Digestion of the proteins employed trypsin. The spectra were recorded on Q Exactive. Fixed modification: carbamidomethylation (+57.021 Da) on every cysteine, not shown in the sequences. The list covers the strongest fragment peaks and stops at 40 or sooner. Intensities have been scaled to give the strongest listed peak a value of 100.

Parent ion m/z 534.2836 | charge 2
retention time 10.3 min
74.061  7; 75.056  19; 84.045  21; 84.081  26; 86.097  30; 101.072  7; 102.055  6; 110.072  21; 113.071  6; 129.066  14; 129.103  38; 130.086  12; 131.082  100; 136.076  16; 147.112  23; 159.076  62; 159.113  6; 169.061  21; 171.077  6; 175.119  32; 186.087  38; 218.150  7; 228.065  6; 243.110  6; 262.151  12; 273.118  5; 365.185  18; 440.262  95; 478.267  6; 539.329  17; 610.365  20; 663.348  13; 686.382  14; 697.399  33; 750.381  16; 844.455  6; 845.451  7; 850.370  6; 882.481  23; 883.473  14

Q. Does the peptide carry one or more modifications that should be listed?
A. No modifications to list.

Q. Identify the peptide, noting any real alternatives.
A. GQGQSAVPPAR
Confidence in the match: secure, 99%
Lower-ranked matches: none close

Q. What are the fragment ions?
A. 84.05: immonium Q-NH3; 101.07: immonium Q; 169.06: b2-NH3; 175.12: y1; 186.09: b2; 243.11: b3; 273.12: int. GQS; 440.26: y4; 539.33: y5; 610.37: y6; 697.40: y7; 882.48: y9
Likely co-fragmented peptide: SAGTSGQLM[Oxidation]AK [z=2] - 147.11: y1; 159.08: b2; 218.15: y2; 365.19: y3; 478.27: y4; 663.35: y6; 750.38: y7